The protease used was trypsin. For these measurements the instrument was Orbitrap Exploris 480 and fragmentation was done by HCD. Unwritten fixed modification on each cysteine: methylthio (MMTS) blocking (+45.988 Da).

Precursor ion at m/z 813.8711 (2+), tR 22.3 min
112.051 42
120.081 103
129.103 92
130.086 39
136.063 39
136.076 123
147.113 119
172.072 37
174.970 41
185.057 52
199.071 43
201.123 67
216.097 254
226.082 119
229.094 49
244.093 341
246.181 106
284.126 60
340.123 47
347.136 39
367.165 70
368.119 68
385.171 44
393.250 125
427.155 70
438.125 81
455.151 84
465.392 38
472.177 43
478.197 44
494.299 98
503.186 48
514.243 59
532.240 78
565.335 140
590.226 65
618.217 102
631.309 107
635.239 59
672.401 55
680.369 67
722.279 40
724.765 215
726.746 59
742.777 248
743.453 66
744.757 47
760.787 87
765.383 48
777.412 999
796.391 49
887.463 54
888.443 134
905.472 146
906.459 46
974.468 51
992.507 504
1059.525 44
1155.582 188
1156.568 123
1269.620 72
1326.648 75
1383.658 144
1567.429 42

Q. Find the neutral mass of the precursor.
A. The neutral mass is 1625.728 Da, from (m/z − 1.00728) × 2.

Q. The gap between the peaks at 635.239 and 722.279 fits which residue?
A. Subtraction gives 87.040, which matches the residue mass of serine (S) (87.032).

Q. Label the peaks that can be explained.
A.
147.11 y1
246.18 y2
393.25 y3
494.30 y4
565.34 y5
680.37 y6
777.41 y7
905.47 y8
992.51 y9
1155.58 y10
1269.62 y11
1326.65 y12
1383.66 y13
244.09 b2
472.18 b5
635.24 b6
722.28 b7
129.10 y1-H2O
130.09 y1-NH3
887.46 y8-H2O
888.44 y8-NH3
226.08 b2-H2O
340.12 b4-H2O
455.15 b5-NH3
618.22 b6-NH3
216.10 a2
172.07 int GN
229.09 int GGN
284.13 int PDA
385.17 int PDAT
532.24 int PDATF
631.31 int PDATFV
120.08 immonium F
136.08 immonium Y

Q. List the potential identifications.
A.
1. NEGGNYSQPDATFVK, 0.99

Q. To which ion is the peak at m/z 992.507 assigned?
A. Ion y9 is the peak at m/z 992.507: the last 9 residues (SQPDATFVK), charge 1+.

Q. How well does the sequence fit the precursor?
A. Since the calculated m/z is 813.8734, the error works out to -2.8 ppm.

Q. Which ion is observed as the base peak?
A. For m/z 777.412, the assignment is y7: the last 7 residues (PDATFVK), charge 1+.

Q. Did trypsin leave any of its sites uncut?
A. The peptide contains none.